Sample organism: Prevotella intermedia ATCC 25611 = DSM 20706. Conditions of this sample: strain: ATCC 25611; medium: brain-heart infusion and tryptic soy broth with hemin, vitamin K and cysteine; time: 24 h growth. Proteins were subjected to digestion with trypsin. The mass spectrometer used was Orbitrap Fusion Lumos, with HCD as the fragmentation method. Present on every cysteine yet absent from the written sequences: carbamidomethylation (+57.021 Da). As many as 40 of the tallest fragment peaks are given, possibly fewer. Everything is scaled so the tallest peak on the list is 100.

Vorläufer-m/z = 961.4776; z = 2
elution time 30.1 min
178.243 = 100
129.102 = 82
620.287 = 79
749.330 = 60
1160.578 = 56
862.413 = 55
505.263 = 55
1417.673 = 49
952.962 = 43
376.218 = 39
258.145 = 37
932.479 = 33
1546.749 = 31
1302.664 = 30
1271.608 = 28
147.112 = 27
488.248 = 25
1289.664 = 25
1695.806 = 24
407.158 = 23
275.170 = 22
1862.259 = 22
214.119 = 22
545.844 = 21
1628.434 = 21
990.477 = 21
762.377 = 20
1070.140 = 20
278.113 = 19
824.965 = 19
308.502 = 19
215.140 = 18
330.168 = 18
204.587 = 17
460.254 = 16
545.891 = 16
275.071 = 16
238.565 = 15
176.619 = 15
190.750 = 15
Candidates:
1. KVNYEQGIQLEN[Deamidated]ETQK, probability 0.99
Mods: deamidation on N12
Chemical formula: C82H132N22O31
Theoretical neutral mass: 1920.9429 Da
Error: -1.2 ppm
Share of listed intensity explained: 63%
Cleavages seen: 9 of 15
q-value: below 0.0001
Residues the ladder does not order: K1-Q6, G7-I8
Marked peaks: 129.102 = y1-H2O, 147.112 = y1, 214.119 = int. VN, 258.145 = y2-NH3, 275.170 = y2, 278.113 = int. NY, 376.218 = y3, 407.158 = int. NYE, 488.248 = b4-NH3, 505.263 = y4, 620.287 = y5, 749.330 = y6, 762.377 = b6, 862.413 = y7, 932.479 = b8, 952.962 = precursor-NH3++, 990.477 = y8, 1160.578 = y10, 1271.608 = y11-NH3, 1302.664 = b11, 1546.749 = b13